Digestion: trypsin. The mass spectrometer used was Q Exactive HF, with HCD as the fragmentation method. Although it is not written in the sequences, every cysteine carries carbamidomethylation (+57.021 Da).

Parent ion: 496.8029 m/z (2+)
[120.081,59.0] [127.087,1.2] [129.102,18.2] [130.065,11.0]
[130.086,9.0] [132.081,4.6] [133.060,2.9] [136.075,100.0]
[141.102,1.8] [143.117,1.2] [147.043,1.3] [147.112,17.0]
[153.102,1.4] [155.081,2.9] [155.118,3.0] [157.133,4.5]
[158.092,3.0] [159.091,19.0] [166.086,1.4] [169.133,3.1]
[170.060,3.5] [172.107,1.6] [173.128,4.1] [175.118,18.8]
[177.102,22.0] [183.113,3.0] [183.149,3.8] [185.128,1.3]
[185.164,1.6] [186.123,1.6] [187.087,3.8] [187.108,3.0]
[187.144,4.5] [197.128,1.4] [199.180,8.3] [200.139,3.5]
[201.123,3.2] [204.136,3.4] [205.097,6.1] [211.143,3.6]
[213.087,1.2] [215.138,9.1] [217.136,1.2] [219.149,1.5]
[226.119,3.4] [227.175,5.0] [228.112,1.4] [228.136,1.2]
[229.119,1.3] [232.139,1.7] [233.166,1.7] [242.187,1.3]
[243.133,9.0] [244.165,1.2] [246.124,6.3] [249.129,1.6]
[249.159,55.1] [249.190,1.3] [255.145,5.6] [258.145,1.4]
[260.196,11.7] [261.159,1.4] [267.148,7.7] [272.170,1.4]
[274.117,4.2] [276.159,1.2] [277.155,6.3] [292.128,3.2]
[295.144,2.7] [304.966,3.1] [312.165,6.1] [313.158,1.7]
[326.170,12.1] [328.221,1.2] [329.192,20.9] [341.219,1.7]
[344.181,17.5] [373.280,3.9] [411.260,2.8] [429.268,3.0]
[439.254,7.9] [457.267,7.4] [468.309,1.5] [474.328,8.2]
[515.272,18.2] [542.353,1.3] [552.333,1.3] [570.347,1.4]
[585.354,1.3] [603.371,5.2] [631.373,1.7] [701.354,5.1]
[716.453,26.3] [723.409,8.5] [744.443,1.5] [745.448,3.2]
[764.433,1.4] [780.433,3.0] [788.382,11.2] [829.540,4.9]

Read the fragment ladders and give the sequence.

Since the precursor at m/z 496.8029 has charge 2+, its neutral mass is 991.591 Da.

y series, read from the C-terminus, beginning at water plus a proton (19.018):
y1 147.112: +128.094 = K
y2 260.196: +113.084 = L/I
y3 373.280: +113.084 = L/I
y4 474.328: +101.048 = T
y5 603.371: +129.043 = E
y6 716.453: +113.082 = L/I
y7 829.540: +113.087 = L/I
The last y ion falls 163.06 short of MH+, which corresponds to Y

It matches YILETLLK, which is 991.595 Da by calculation. Caveat: nothing in these steps tells L from I.

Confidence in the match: secure, 99%
Labelled peaks:
129.10  y1-H2O
130.09  y1-NH3
136.08  immonium Y
147.11  y1
242.19  y2-H2O
249.16  a2
260.20  y2
277.16  b2
326.17  int(LET-H2O)
328.22  int(TLL)
344.18  int(LET)
373.28  y3
457.27  int(ILET)
474.33  y4
585.35  y5-H2O
603.37  y5
716.45  y6
829.54  y7